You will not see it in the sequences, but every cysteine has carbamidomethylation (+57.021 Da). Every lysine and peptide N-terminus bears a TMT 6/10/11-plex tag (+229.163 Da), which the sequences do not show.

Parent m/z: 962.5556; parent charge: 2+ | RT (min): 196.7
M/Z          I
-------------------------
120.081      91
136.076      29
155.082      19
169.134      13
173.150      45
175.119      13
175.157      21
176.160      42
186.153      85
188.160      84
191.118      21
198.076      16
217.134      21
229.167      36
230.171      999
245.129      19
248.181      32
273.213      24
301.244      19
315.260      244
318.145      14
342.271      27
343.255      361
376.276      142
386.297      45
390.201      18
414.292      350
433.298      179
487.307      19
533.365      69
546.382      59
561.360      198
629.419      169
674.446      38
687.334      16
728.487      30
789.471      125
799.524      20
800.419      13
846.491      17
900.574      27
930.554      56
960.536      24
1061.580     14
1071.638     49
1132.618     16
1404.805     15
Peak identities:
* 120.081 = imm(F)
* 230.171 = tag ion
* 315.260 = a1
* 343.255 = b1
* 376.276 = y1
* 386.297 = a2
* 414.292 = b2
* 433.298 = y2
* 533.365 = a3
* 546.382 = y3
* 561.360 = b3
* 629.419 = y4-CH4SO
* 674.446 = b4
* 728.487 = y5-CH4SO
* 789.471 = b5
* 799.524 = y6-CH4SO
* 846.491 = b6
* 900.574 = y7-CH4SO
* 930.554 = precursor-CH4SO^2
* 960.536 = b7
* 1061.580 = b8
* 1071.638 = y9-CH4SO
* 1132.618 = b9
Sequences that fit: {"IAFLDGNTAVM[Oxidation]LGK": "confident"}
Modified residues: oxidation on M11 | Molecular formula: C81[13C]8H148N18[15N]2O24S | Calculated mass: 1923.0905 Da | Error: +3.2 ppm | Intensity explained: 83% | Precursor neutral mass: 1923.097 Da

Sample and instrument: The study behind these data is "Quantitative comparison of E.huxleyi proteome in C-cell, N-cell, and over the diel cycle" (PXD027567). The biological source of the sample is Emiliania huxleyi. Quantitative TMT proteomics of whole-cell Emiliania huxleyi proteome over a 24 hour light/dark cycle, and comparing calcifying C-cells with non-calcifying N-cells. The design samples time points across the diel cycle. The proteins had been digested by trypsin. Mass spectrometer: Q Exactive HF. Fragmentation method: HCD.